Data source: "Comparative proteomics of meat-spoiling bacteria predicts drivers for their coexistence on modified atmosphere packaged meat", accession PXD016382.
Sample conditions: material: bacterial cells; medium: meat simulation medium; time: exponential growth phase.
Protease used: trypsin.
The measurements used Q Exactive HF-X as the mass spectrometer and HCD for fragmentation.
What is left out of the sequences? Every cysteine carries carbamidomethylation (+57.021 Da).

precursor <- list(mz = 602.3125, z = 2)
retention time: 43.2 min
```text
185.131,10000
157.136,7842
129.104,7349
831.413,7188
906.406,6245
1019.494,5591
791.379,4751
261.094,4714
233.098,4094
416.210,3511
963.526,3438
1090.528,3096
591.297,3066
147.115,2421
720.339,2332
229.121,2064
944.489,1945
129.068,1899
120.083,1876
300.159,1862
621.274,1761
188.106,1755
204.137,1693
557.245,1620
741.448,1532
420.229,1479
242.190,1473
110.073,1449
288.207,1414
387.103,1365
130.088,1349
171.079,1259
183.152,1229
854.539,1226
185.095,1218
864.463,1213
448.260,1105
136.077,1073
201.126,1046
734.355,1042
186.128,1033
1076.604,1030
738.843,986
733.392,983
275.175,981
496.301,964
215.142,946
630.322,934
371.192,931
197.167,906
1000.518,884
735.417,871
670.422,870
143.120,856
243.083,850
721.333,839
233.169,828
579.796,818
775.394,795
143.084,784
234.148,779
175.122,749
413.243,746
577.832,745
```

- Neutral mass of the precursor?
  Neutral mass = 2 × (m/z − 1.00728) = 1202.610 Da.

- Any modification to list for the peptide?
  No.

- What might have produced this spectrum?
  IALDAEGNWSK
Certainty: 99%
Alternatives: n/a

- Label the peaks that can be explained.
  129.10 -> y1-H2O, 130.09 -> y1-NH3, 147.12 -> y1, 157.14 -> a2, 185.13 -> b2, 234.15 -> y2, 300.16 -> internal ALD, 413.24 -> b4, 420.23 -> y3, 591.30 -> y5, 720.34 -> y6, 791.38 -> y7, 906.41 -> y8, 1019.49 -> y9, 1090.53 -> y10